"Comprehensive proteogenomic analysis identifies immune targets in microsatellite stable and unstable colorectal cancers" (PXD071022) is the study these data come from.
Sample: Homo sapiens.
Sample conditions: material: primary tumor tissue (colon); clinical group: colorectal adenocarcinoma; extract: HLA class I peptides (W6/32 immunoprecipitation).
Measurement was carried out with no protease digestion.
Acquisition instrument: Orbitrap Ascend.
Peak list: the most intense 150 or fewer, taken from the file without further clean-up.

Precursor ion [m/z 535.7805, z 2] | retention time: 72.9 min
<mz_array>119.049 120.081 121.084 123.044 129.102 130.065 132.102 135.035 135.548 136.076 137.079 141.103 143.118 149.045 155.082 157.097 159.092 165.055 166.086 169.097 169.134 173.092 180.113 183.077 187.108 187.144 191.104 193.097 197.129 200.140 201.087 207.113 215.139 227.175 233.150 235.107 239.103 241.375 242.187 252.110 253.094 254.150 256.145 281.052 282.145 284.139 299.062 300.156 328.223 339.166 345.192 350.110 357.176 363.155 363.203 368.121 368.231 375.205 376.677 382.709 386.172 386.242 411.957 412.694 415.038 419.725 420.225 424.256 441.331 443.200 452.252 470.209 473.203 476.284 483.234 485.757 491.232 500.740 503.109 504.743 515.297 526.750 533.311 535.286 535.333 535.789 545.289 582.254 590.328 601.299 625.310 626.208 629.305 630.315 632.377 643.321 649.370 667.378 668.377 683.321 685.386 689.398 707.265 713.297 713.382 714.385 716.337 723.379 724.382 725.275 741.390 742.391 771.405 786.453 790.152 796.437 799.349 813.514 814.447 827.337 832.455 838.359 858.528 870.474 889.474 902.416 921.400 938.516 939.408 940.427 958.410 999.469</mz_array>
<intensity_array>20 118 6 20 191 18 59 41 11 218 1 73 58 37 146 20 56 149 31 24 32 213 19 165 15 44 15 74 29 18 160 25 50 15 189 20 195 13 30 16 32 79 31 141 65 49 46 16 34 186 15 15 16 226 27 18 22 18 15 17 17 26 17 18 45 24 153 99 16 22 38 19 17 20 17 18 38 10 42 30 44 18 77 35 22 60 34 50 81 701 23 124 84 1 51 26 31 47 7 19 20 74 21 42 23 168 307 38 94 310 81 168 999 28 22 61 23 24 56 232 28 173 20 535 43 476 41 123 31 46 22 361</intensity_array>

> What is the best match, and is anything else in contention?
1. EAVGIKSFGY, 0.99

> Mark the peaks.
120.081 -> imm(F), 121.084 -> imm(F) isotope, 136.076 -> imm(Y), 137.079 -> imm(Y) isotope, 173.092 -> a2, 183.077 -> b2-H2O, 201.087 -> b2, 239.103 -> y2, 282.145 -> b3-H2O, 300.156 -> b3, 339.166 -> b4-H2O, 345.192 -> int KSF-H2O, 357.176 -> b4, 363.203 -> int KSF, 386.172 -> y3, 386.242 -> int GIKS, 420.225 -> int KSFG, 452.252 -> b5-H2O, 473.203 -> y4, 476.284 -> int IKSF, 601.299 -> y5, 667.378 -> b7-H2O, 668.377 -> b7-H2O isotope, 685.386 -> b7, 714.385 -> y6, 771.405 -> y7, 814.447 -> b8-H2O, 832.455 -> b8, 870.474 -> y8, 889.474 -> b9

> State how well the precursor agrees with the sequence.
By calculation the m/z is 535.7795, which means an error of +1.9 ppm.

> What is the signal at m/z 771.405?
m/z 771.405 is identified as y7, representing the last 7 residues (GIKSFGY), charge 1+.

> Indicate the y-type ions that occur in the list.
y2, y3, y4, y5, y6, y7 and y8.